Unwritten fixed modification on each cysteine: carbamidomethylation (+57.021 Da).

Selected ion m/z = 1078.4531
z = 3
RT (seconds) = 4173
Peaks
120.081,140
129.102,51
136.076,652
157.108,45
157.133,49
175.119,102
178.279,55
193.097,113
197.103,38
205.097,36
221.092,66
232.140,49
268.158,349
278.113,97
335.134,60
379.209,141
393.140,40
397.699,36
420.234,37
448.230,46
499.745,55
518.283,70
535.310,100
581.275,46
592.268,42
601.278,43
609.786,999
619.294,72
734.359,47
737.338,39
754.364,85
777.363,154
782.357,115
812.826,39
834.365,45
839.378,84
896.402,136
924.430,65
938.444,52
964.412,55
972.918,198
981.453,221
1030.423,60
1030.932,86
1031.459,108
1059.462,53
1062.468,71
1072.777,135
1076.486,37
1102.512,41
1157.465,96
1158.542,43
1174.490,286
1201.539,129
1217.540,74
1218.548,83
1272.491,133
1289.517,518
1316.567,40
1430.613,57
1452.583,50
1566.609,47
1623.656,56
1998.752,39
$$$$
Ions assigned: y1 +R (175.12), y2 +G (232.14), y3 +F (379.21), y4 +R (535.31), y4²⁺ (268.16), y7²⁺ +GSD (397.70), y9²⁺ +GF (499.75), y10²⁺ +Y (581.28), y11²⁺ +G (609.79), y15²⁺ (834.37), y17²⁺ +YN (972.92), y18²⁺ +D (1030.42), b4 (448.23), b7 +GGG (619.29), b8 +Y (782.36), b9 +G (839.38), b10 +G (896.40), b11 +Y (1059.46), b12 +D (1174.49), b13 +D (1289.52), b14 +Y (1452.58), b16 +NG (1623.66), y1-H2O (157.11), y4-NH3 (518.28), y7-NH3 (777.36), y8-NH3 (924.43), y9-NH3 (981.45), y11-NH3 (1201.54), y12-NH3 (1316.57), y13-NH3 (1430.61), b2-NH3 (197.10), b7-H2O (601.28), b12-NH3 (1157.47), b13-NH3 (1272.49), b19-NH3 (1998.75), a4 (420.23), a8 (754.36), p-NH3³⁺ (1072.78), int. YG-CO (193.10), int. GF (205.10), int. YG (221.09), int. YN (278.11), int. YNG (335.13), int. DYN (393.14), F immonium (120.08), Y immonium (136.08), y18²⁺ M+1 (1030.93)
Possible sequences:
1. RGAYGGGYGGYDDYNGYNDGYGFGSDRFGR: 0.99
Mods: none
Elemental formula: C142H185N41O48
Calculated monoisotopic mass: 3232.3296 Da
Precursor mass error: +2.4 ppm
Share of listed intensity explained: 87%
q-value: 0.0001
Protein: Heterogeneous nuclear ribonucleoprotein H (Hnrnph1, O35737)
Residues: 233-262
Species: Mus musculus

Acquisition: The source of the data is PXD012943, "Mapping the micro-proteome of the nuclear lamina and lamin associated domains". Taxonomy: Mus musculus. Digestion was done with trypsin. The instrument in this experiment was LTQ Orbitrap; ions were fragmented by HCD.